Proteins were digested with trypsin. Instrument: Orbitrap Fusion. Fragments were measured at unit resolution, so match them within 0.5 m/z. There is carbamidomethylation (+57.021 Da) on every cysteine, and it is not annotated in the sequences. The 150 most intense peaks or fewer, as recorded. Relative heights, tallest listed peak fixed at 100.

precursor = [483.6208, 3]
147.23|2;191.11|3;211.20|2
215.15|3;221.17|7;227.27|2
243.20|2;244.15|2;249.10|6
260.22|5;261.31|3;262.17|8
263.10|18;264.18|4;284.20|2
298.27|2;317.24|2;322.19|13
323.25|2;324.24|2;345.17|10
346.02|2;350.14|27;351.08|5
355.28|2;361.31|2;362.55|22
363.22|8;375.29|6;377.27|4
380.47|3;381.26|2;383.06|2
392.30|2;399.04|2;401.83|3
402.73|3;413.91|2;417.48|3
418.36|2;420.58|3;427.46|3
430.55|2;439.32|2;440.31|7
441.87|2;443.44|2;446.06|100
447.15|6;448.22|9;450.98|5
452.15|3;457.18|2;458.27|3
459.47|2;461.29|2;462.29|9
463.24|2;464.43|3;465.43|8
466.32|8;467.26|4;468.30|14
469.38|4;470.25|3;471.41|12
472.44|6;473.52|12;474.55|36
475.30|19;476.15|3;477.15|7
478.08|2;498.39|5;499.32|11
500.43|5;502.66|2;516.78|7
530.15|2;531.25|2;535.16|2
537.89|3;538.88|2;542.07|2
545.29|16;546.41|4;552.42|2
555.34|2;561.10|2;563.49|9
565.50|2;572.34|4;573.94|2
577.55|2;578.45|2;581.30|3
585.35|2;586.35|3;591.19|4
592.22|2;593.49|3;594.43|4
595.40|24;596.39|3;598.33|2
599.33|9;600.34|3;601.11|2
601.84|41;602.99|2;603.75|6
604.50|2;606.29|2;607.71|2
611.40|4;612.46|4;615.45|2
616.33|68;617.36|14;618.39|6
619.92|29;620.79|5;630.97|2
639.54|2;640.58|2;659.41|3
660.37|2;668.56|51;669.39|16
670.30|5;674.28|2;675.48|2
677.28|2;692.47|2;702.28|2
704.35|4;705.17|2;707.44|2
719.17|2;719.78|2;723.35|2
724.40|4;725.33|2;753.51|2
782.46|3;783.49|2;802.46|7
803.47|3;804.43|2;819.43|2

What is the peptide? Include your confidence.
IPLGTTIHNIELK, 0.98

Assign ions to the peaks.
260.22 -> y2, 616.33 -> y5, 753.51 -> y6, 563.49 -> y10²⁺, 619.92 -> y11²⁺, 668.56 -> y12²⁺, 446.06 -> y12³⁺, 211.20 -> b2, 474.55 -> b9²⁺, 595.40 -> b11²⁺, 599.33 -> y5-NH3, 475.30 -> y8-H2O²⁺, 600.34 -> y5-NH3 isotope, 617.36 -> y5 isotope

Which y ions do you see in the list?
y2, y5, y6, y10, y11 and y12.

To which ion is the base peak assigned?
m/z 446.06, ion y12³⁺, the last 12 residues (PLGTTIHNIELK), charge 3+.

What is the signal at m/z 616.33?
The peak at m/z 616.33 belongs to y5, i.e. the last 5 residues (NIELK), charge 1+.